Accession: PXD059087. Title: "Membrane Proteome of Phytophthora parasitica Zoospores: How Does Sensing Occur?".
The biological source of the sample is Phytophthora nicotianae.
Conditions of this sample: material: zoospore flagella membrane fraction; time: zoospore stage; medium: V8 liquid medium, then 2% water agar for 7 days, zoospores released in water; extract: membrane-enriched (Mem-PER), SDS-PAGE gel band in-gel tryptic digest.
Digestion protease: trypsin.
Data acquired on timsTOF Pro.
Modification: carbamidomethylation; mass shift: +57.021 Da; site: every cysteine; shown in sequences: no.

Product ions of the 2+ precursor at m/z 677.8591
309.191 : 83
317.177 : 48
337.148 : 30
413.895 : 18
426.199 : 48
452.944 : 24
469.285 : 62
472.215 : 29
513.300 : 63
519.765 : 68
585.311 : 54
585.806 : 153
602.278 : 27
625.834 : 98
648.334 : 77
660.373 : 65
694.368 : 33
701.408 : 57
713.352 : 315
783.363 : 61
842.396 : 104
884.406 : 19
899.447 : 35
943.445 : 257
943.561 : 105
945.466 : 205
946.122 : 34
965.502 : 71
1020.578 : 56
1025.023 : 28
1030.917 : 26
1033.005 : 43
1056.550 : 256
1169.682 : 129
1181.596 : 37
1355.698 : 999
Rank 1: NALLTELQHCR 90%
Chemical formula: C56H95N19O18S
Calculated monoisotopic mass: 1353.6823 Da
Precursor error: +15.7 ppm
Intensity explained: 23%
Backbone bonds with an ion: 5 of 10
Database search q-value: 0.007
Protein's organism: Phytophthora nicotianae
Observed mass: 1353.704 Da
Order taken from the database: N1-A2, L7-Q8, H9-R11
Interpreted peaks: 472.215 y3; 513.300 b5; 519.765 y8-H2O^2+; 585.311 y9^2+; 713.352 y5; 842.396 y6; 943.445 y7